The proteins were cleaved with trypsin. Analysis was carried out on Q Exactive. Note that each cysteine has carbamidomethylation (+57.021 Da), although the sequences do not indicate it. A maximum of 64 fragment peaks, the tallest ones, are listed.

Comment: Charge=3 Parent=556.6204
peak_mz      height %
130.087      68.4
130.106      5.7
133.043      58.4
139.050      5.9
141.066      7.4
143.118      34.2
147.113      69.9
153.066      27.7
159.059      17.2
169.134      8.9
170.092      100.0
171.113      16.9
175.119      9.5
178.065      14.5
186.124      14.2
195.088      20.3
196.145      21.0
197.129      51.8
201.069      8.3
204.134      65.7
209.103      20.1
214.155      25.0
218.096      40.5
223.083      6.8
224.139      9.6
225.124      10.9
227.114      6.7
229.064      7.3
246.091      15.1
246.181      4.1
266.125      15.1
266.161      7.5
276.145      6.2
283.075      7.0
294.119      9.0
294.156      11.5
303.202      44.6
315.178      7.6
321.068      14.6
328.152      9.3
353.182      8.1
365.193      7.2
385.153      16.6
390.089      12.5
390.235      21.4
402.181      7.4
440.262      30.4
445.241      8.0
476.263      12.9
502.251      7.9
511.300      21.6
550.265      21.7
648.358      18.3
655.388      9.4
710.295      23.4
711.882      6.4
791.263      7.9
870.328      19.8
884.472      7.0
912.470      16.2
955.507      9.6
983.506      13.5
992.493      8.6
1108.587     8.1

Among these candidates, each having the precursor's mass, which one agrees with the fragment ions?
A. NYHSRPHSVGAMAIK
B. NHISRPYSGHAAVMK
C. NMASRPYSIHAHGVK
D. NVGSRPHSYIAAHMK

The answer is C.

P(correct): 99%
Fragment assignments:
y1 147.113
y2 246.181
y3 303.202
y4 440.262
y5 511.300
y6 648.358
y10 1108.587
y13^2+ 711.882
b2 246.091
y1-NH3 130.087
b2-NH3 229.064
b7-NH3^2+ 402.181
a2 218.096
int. AHG 266.125
int. HGV 294.156
int. ASR 315.178
int. AHGV 365.193